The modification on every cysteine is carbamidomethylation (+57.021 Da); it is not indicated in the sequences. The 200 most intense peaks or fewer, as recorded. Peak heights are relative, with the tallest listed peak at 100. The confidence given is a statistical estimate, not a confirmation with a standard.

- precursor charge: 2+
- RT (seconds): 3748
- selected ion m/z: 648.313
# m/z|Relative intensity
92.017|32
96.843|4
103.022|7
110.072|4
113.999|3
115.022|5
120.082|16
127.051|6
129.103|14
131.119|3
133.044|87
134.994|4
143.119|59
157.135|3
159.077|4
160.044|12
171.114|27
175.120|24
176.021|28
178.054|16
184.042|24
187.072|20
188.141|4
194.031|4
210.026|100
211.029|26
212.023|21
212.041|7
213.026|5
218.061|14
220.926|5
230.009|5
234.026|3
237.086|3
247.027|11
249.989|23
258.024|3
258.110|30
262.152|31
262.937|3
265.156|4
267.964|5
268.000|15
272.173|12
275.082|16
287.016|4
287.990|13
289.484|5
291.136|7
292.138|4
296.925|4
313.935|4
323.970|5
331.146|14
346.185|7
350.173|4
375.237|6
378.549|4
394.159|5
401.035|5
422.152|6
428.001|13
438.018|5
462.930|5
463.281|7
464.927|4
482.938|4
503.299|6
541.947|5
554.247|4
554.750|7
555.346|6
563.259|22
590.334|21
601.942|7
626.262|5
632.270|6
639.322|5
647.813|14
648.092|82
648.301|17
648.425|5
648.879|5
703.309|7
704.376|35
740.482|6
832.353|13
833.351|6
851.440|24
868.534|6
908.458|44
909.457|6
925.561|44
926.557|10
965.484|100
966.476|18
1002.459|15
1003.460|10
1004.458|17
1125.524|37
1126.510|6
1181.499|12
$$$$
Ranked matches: {"GLCGGFNSQISR": "almost certain"}
Modified residues: only the fixed ones | Chemical formula: C53H86N18O18S | Explained intensity: 39% | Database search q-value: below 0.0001 | Observed mass: 1294.611 Da
Marked peaks: 120.082 -> imm. F | 133.044 -> imm. C(cam) | 143.119 -> a2+ | 171.114 -> b2+ | 175.120 -> y1+ | 262.152 -> y2+ | 275.082 -> CGG internal | 331.146 -> b3+ | 375.237 -> y3+ | 422.152 -> CGGF internal | 503.299 -> y4+ | 554.247 -> y10-H2O++ | 554.750 -> y10-NH3++ | 563.259 -> y10++ | 590.334 -> y5+ | 639.322 -> p-H2O++ | 704.376 -> y6+ | 851.440 -> y7+ | 908.458 -> y8+ | 909.457 -> y8+ iso1 | 965.484 -> y9+ | 1125.524 -> y10+

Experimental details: The enzyme used for digestion was trypsin. The data come from Q Exactive.